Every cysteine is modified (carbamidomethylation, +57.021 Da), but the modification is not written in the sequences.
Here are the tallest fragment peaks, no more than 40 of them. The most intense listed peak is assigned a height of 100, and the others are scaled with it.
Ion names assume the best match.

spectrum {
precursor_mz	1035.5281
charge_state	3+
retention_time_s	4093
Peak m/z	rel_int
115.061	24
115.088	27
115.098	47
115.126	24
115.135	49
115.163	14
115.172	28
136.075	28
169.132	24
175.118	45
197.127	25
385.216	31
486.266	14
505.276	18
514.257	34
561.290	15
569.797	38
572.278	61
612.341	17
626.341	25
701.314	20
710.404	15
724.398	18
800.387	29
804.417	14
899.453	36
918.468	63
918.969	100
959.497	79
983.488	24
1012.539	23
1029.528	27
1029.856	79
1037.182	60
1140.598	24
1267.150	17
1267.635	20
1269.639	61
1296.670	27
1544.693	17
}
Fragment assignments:
175.118	y1
572.278	y4
701.314	y5
800.387	y6
899.453	y7
1012.539	y8
1140.598	y9
1269.639	y10
1544.693	y12
385.216	b3
514.257	b4
505.276	b8 2+
569.797	b9 2+
626.341	b10 2+
724.398	b12 2+
918.468	b15 2+
1267.150	b21 2+
561.290	b9-NH3 2+
486.266	a4
1029.528	parent-H2O 3+
1029.856	parent-NH3 3+
169.132	int(PV-CO)
197.127	int(PV)
136.075	Y immonium
918.969	b15 2+ 13C
Candidate sequences:
1) LDREPNRKEIPVICDEQLVVEYYAR | high, 99%
Formula: C136H218N38O43S
Precursor mass error: -4.4 ppm
Protein: Small ribosomal subunit protein uS4 (rpsD, Q9KXP5)
Position in protein: 180-204
Organism: Streptomyces coelicolor
Residues the ladder does not order: L1-R3, P5-K8, P11-V12, C14-D15, Y22-A24

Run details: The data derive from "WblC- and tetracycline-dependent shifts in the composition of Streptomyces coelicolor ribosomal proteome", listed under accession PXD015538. Biological source: Streptomyces coelicolor A3(2). Sample conditions: strain: A3(2); material: 70S ribosome fraction; genotype: wild type; treatment: untreated. The peptides result from digestion with trypsin. Spectra were recorded on Q Exactive using HCD fragmentation.